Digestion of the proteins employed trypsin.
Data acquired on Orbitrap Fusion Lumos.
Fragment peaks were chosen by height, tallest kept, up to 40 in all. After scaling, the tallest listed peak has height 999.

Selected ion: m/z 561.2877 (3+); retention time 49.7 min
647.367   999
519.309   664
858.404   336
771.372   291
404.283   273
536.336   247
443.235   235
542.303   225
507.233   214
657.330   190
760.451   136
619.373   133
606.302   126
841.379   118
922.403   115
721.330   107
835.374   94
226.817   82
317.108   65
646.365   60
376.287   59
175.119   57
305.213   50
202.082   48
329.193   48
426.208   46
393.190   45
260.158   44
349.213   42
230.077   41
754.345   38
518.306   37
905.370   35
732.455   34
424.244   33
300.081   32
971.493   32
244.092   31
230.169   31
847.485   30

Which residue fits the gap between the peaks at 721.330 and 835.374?
Taking the difference yields 114.044, in agreement with asparagine (N), residue mass 114.043.

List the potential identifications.
- (+304.21)-VDQLSNDVNAM(+15.99)R (confidence 99%)

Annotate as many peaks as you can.
y1+ +R: 175.119
y3+ +AM(+15.99): 393.190
y4+ +N: 507.233
y5+ +V: 606.302
y6+ +D: 721.330
y7+ +N: 835.374
y8+ +S: 922.403
b1+ +(+304.21)-V: 404.283
b2+ +D: 519.309
b3+ +Q: 647.367
b4+ +L: 760.451
b5+ +S: 847.485
y3-CH4SO+: 329.193
y4-CH4SO+: 443.235
y5-CH4SO+: 542.303
y6-CH4SO+: 657.330
y7-CH4SO+: 771.372
y8-CH4SO+: 858.404
y8-NH3+: 905.370
y9-CH4SO+: 971.493
a1+: 376.287
a3+: 619.373
a4+: 732.455
int(SN): 202.082
int(ND): 230.077
int(DQ): 244.092
int(SND): 317.108
cleaved tag: 305.213